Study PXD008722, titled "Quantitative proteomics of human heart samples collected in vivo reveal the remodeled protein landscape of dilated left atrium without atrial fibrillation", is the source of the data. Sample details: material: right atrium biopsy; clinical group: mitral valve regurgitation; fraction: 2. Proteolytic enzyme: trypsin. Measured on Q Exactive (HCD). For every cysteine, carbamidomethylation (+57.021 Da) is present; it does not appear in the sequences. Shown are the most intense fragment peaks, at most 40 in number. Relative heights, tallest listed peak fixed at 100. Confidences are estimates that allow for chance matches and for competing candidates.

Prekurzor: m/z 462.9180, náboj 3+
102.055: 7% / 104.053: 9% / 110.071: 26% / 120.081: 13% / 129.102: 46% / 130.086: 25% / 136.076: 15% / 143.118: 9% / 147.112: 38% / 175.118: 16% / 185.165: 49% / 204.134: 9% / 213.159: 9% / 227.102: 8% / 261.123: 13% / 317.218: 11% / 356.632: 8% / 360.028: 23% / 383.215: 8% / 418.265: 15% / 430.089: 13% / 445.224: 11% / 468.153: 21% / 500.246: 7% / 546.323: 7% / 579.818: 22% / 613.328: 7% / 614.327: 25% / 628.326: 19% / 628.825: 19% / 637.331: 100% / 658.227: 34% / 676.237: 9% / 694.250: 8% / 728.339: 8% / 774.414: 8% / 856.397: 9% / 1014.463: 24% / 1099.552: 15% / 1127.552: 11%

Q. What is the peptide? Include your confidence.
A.
1. IS(+27.99)VREPMQTGIK, good, 90%

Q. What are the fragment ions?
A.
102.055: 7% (imm. E) / 104.053: 9% (imm. M) / 110.071: 26% (?) / 120.081: 13% (?) / 129.102: 46% (y1-18) / 130.086: 25% (y1-17) / 136.076: 15% (?) / 143.118: 9% (?) / 147.112: 38% (y1) / 175.118: 16% (?) / 185.165: 49% (?) / 204.134: 9% (?) / 213.159: 9% (?) / 227.102: 8% (?) / 261.123: 13% (?) / 317.218: 11% (y3) / 356.632: 8% (?) / 360.028: 23% (?) / 383.215: 8% (?) / 418.265: 15% (y4) / 430.089: 13% (?) / 445.224: 11% (?) / 468.153: 21% (?) / 500.246: 7% (internal S(+27.99)VRE) / 546.323: 7% (y5) / 579.818: 22% (y10^2) / 613.328: 7% (b5) / 614.327: 25% (?) / 628.326: 19% (y11-18^2) / 628.825: 19% (y11-18^2+i) / 637.331: 100% (y11^2) / 658.227: 34% (?) / 676.237: 9% (?) / 694.250: 8% (?) / 728.339: 8% (?) / 774.414: 8% (y7) / 856.397: 9% (?) / 1014.463: 24% (?) / 1099.552: 15% (a10) / 1127.552: 11% (b10)

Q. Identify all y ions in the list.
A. y1, y3, y4, y5, y7, y10 and y11.

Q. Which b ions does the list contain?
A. b5 and b10.

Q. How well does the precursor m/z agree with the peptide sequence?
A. The mass error is -1.1 ppm, as the calculated m/z is 462.9185.

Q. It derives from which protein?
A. ATP synthase F(1) complex subunit alpha, mitochondrial (ATP5F1A, P25705), residues 183 to 194.